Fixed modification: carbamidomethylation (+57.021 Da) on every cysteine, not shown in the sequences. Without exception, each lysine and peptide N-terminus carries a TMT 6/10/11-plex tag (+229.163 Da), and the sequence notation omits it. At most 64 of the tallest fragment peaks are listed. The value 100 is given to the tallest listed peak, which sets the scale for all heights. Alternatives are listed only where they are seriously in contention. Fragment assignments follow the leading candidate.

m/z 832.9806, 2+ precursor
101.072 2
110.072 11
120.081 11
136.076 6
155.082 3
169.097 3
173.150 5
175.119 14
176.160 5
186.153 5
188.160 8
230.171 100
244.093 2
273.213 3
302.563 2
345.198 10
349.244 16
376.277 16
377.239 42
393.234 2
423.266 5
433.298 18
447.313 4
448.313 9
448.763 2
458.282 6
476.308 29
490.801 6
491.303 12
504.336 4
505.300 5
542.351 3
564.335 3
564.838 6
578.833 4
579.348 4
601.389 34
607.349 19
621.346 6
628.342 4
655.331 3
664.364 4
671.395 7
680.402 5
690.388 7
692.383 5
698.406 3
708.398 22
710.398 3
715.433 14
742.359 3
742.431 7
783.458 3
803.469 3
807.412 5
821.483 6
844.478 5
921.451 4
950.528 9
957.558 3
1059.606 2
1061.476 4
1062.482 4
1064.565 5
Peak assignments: 230.171 -> cleaved tag, 377.239 -> b1, 601.389 -> y4, 476.308 -> b2, 708.398 -> b4, 607.349 -> b3, 433.298 -> y2, 376.277 -> y1, 349.244 -> a1, 715.433 -> y5, 120.081 -> immonium F, 448.313 -> a2, 950.528 -> b6, 690.388 -> b4-H2O, 821.483 -> b5, 1064.565 -> b7, 844.478 -> y6, 680.402 -> a4, 504.336 -> y3, 803.469 -> b5-H2O, 957.558 -> y7, 169.097 -> int PA, 698.406 -> y5-NH3, 244.093 -> int EN
Suggested sequence: FVMTIENPAGK
Estimated probability: 99%
Modifications: only the fixed ones; Formula: C70[13C]8H127N15[15N]2O20S; Monoisotopic mass: 1663.9373 Da; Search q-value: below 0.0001; Protein: Titin (Ttn, A2ASS6); Protein positions: 22634-22644; Stretches of unproven order: none

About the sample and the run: Organism: Mus musculus. For digestion, trypsin was used. Instrument = Q Exactive HF.